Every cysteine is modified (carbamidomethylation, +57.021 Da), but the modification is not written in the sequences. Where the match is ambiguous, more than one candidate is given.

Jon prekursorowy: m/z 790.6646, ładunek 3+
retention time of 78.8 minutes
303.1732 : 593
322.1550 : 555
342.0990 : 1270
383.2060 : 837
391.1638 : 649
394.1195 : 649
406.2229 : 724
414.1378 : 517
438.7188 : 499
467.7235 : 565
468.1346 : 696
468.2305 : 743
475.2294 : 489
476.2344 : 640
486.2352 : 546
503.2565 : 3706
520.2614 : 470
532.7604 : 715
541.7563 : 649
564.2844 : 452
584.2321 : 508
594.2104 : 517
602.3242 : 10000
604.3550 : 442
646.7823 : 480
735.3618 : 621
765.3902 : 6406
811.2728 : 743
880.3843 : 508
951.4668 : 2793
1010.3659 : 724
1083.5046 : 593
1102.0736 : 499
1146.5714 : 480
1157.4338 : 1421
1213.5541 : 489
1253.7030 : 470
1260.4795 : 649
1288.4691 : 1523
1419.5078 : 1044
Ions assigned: 602.32 y5, 765.39 y6, 503.26 y4, 951.47 y7, 1288.47 b11, 1157.43 b10, 1419.51 b12, 1010.37 b9, 532.76 y8-H2O 2+, 541.76 y8 2+, 1260.48 a11, 476.23 y7 2+, 303.17 y2, 467.72 y7-NH3 2+, 486.24 y4-NH3, 594.21 b5, 880.38 y14-NH3 2+, 1213.55 y9
Leading candidate: AEN[+0.9840]DYATEDFMMWYVAEQR
Conf.: highly likely
Calculated monoisotopic mass: 2368.9616 Da | Matched intensity: 71% | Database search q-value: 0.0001 | Source protein: Ferritin (SAMN05444388_109126, A0A1M5S586) | Position in protein: 119-137 | Taxon: Flavobacterium johnsoniae | Measured neutral mass: 2368.972 Da | Residues the ladder does not order: A1-Y5, A6-D9, A16-E17, Q18-R19

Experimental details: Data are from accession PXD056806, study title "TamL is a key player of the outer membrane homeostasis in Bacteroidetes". Species of origin: Flavobacterium johnsoniae. The sample: medium: CYE medium. Protein digestion was performed with trypsin. Acquisition was done on timsTOF Pro.